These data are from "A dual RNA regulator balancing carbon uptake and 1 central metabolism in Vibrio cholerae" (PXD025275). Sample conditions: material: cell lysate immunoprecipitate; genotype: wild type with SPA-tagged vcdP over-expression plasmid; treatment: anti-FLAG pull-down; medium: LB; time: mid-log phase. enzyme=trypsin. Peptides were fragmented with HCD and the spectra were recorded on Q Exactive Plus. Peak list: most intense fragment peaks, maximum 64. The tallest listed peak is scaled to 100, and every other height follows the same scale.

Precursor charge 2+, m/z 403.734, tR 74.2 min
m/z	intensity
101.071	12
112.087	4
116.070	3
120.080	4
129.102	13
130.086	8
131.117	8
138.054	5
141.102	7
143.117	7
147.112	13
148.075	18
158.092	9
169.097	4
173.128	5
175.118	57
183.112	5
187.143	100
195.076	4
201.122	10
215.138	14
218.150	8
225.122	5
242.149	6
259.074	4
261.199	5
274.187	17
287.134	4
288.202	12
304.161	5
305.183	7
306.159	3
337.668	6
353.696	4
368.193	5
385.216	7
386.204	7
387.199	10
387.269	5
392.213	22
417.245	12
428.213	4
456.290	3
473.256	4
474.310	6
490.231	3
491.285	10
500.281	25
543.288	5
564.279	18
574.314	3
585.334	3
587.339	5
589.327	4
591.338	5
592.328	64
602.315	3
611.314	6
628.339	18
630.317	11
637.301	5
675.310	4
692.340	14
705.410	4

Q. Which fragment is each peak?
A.
147.11 y_1 +K
491.29 y_4 +TDK
592.33 y_5 +T
705.41 y_6 +L
215.14 b_2 +TL
129.10 y_1-H2O
130.09 y_1-NH3
574.31 y_5-H2O
187.14 a_2

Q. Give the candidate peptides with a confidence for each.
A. TLTTDKK
ID confidence: highly likely, 95%
Close rivals: nothing close

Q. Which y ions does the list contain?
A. y1, y4, y5 and y6.